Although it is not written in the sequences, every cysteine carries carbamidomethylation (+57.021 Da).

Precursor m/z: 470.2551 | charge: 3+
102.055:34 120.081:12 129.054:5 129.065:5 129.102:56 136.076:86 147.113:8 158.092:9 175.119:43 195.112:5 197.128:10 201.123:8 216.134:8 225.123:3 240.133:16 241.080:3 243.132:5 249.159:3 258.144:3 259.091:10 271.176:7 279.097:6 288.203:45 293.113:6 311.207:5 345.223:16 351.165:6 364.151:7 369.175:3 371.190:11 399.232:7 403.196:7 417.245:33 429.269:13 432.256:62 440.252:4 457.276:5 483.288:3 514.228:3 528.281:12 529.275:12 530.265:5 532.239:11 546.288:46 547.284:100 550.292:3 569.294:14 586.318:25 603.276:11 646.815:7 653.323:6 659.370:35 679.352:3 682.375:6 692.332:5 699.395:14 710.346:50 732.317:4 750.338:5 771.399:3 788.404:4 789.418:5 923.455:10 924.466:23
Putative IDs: {"SKLQEIYDSGIR": "90%", "KSLQEIYDSGIR": "5%"}
Modified residues: none
Elemental formula: C61H101N17O21
Intensity explained: 58%
From protein: 5-oxoprolinase (SMACR_03136, A0A8S8ZXX1)
Location: 193-204
Organism: Sordaria macrospora
Order not shown by the fragments: S1-K2, L3-Q4
Peak identities (top candidate):
175.12 → y1
288.20 → y2
345.22 → y3
432.26 → y4
547.28 → y5
710.35 → y6
216.13 → b2
457.28 → b4
586.32 → b5
158.09 → y1-NH3
271.18 → y2-NH3
529.28 → y5-H2O
692.33 → y6-H2O
311.21 → b3-H2O
440.25 → b4-NH3
569.29 → b5-NH3
682.38 → b6-NH3
225.12 → internal-EI-H2O
240.13 → internal-SGI-H2O
243.13 → internal-EI
258.14 → internal-SGI
279.10 → internal-YD
371.19 → internal-LQE
102.06 → imm(E)
136.08 → imm(Y)

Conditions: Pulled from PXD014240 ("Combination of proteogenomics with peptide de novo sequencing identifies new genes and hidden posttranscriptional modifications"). Material from Sordaria macrospora was analysed. The protein sample was treated with trypsin for digestion.